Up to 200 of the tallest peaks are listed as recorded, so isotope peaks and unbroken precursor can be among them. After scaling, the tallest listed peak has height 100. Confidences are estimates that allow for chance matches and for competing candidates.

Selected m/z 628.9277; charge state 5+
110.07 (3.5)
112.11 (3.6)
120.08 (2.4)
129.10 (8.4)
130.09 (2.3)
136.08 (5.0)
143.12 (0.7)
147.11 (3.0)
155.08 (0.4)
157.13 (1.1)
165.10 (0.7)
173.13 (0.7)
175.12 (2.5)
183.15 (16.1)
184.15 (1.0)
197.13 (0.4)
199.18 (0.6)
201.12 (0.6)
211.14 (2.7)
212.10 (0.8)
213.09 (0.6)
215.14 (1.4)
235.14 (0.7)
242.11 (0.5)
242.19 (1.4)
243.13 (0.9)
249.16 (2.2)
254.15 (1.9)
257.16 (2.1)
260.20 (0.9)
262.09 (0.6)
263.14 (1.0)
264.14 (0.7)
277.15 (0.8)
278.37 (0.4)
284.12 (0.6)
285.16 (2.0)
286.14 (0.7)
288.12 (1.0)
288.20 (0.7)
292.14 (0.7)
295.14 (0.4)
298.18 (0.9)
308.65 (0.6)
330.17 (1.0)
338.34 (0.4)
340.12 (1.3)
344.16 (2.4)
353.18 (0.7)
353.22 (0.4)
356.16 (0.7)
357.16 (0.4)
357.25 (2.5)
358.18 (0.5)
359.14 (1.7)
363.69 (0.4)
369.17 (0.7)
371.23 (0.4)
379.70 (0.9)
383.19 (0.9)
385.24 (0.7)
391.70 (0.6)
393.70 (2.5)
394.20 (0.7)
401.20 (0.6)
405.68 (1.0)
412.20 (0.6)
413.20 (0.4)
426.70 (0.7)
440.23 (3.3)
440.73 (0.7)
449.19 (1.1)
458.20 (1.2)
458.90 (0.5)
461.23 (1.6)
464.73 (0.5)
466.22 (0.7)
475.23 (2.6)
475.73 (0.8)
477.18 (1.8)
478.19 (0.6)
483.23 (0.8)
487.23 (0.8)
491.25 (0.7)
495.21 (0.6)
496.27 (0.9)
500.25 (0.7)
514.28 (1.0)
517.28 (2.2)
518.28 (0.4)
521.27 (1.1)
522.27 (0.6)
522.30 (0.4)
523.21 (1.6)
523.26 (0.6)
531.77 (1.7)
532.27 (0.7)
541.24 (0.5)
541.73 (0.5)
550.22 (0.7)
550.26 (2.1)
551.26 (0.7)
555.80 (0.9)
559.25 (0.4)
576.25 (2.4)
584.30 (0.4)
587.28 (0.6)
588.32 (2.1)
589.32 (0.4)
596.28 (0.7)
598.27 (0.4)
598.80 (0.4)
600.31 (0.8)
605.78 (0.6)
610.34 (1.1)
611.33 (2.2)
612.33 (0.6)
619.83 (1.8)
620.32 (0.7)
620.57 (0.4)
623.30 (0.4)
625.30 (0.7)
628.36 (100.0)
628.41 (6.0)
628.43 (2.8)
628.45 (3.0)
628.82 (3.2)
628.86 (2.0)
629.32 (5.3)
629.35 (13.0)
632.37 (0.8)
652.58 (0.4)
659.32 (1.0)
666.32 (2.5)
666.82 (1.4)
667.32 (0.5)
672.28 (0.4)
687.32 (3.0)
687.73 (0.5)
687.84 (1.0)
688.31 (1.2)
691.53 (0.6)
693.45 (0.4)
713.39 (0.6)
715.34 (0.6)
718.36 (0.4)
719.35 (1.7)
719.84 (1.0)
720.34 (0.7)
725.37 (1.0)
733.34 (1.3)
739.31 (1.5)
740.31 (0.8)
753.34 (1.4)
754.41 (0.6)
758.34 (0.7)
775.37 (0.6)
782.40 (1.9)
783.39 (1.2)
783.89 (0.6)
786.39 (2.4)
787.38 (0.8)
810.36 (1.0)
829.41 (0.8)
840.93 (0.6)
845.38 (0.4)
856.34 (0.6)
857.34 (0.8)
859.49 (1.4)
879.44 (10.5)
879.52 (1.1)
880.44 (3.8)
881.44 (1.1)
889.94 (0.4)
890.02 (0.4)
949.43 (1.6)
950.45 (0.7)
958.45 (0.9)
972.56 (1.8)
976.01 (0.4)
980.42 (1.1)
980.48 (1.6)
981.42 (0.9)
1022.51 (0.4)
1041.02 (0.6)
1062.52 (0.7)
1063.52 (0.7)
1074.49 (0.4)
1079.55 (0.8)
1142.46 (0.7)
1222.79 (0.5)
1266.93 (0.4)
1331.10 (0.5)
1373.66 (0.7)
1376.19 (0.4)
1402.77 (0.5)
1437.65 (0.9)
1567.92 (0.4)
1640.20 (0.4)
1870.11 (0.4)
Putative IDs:
* [Acetyl]-ALSDHHVYLEGTLLKPNMVTPGHAC[Carbamidomethyl]PIK (90%)
Mods: acetylation on the N-terminus and carbamidomethylation on C25 | Elemental formula: C140H222N38O40S2 | Monoisotopic mass: 3139.5947 Da
Peak identities: 110.07 [imm. H] | 129.10 [y1-H2O] | 130.09 [y1-NH3] | 136.08 [imm. Y] | 147.11 [y1] | 242.19 [y2-H2O] | 260.20 [y2] | 288.12 [internal EGT] | 292.14 [internal PGH] | 298.18 [internal VTP] | 340.12 [internal SDH] | 357.25 [y3] | 383.19 [y7-NH3^2] | 385.24 [internal GTLL] | 391.70 [y7^2] | 401.20 [internal LEGT] | 440.23 [y8^2] | 477.18 [internal SDHH] | 478.19 [internal SDHH isotope] | 483.23 [b8^2] | 500.25 [y4-NH3] | 517.28 [y4] | 518.28 [y4 isotope] | 523.21 [internal PGHAC[Carbamidomethyl]] | 531.77 [y10-NH3^2] | 588.32 [y5] | 589.32 [y5 isotope] | 725.37 [y6] | 782.40 [y7] | 879.44 [y8] | 880.44 [y8 isotope] | 881.44 [y8 2nd isotope] | 980.48 [y9] | 1022.51 [b18-H2O^2] | 1079.55 [y10]

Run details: The sample was obtained from Homo sapiens. The sample: clinical group: histologically normal; time: adult; material: retina; extract: SDS-PAGE gel protein fractionation; method: gel fractionation, LTQ Orbitrap Elite; fraction: 15. Cleavage enzyme: trypsin. The fragments were produced by HCD.